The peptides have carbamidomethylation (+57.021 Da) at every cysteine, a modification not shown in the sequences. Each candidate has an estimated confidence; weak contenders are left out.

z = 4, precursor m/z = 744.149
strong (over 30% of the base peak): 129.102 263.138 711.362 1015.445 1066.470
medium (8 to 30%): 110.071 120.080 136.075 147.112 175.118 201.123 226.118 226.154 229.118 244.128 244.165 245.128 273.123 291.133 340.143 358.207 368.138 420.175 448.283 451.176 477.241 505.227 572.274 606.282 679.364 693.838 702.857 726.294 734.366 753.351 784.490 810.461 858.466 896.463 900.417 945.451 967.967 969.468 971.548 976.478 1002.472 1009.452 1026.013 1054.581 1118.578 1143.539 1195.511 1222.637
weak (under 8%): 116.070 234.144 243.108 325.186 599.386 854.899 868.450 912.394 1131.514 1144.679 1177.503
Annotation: y1-H2O at 129.102, y17++ at 976.478, y2 at 244.165, y1 at 147.112, y16++ at 896.463, immonium H at 110.071, b2 at 229.118, a2 at 201.123, y18++ at 1026.013, y3 at 358.207, y2-H2O at 226.154, y10 at 1222.637, y17-NH3++ at 967.967, y5 at 599.386
Best hit: LDEKKPVIVCGDLNVAHEEIDLKNPK
Certainty: probable
Modifications: only the fixed ones
Elemental formula: C130H217N35O42S
Calculated mass: 2972.5641 Da
Explained intensity: 22%
Bond coverage: 9 of 25
Taxon: Prevotella intermedia
Order taken from the database: L1-D2, E3-I8, G11-A16, H17-D21, L22-K23

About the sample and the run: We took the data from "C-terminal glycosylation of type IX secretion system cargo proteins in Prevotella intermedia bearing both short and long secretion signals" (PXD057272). Taxon: Prevotella intermedia ATCC 25611 = DSM 20706. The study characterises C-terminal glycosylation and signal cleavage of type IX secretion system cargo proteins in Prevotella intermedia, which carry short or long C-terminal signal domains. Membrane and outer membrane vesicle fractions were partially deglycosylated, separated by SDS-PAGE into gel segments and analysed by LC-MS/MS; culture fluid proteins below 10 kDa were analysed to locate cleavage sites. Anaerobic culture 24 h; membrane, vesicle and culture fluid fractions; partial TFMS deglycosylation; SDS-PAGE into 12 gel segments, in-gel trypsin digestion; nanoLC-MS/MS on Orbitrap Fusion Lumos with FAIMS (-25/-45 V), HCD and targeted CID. Digestion was done with trypsin. These spectra were measured on Orbitrap Fusion Lumos.